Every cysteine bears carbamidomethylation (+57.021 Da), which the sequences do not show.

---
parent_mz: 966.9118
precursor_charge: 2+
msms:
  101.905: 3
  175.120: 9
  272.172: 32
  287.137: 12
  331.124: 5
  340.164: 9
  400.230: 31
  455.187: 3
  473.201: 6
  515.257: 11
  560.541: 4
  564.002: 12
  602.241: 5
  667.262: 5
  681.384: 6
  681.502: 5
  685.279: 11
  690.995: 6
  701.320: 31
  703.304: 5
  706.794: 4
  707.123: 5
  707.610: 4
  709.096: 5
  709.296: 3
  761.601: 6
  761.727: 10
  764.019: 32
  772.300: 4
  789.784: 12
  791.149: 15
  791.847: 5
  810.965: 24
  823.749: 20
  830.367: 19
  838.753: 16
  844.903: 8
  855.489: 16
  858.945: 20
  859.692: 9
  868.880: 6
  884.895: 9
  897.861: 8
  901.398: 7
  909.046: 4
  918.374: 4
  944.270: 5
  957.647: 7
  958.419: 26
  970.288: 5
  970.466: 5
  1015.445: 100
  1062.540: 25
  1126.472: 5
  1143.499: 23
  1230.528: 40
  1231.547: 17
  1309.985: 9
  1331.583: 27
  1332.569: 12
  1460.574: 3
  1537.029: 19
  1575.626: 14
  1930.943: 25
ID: AAGSADETSQGGAEGEDGAPR - 99%
Modified residues: none
Chemical formula: C74H117N25O36
Theoretical neutral mass: 1931.8093 Da
Bond coverage: 15 of 20
Organism: Trypanosoma brucei
Precursor neutral mass: 1931.809 Da
Marked peaks: y1 175.12 | y2 272.17 | b4 287.14 | GSAD internal 331.12 | b5-H2O 340.16 | y4 400.23 | b6-H2O 455.19 | b6 473.20 | y5 515.26 | b7 602.24 | b8-H2O 685.28 | y7 701.32 | b9-H2O 772.30 | y8 830.37 | y9 901.40 | b10 918.37 | y10 958.42 | y11 1015.45 | y12-NH3 1126.47 | y12 1143.50 | y13 1230.53 | y14 1331.58 | y16 1575.63

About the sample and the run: Species: Trypanosoma brucei. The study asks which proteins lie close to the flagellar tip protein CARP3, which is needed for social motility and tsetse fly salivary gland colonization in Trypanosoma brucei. Recorded for this sample: material: cells; time: bloodstream form. The digestion used trypsin. MS instrument: Q Exactive. Multiply charged fragments may be listed at their singly charged m/z, since the data were charge-deconvoluted.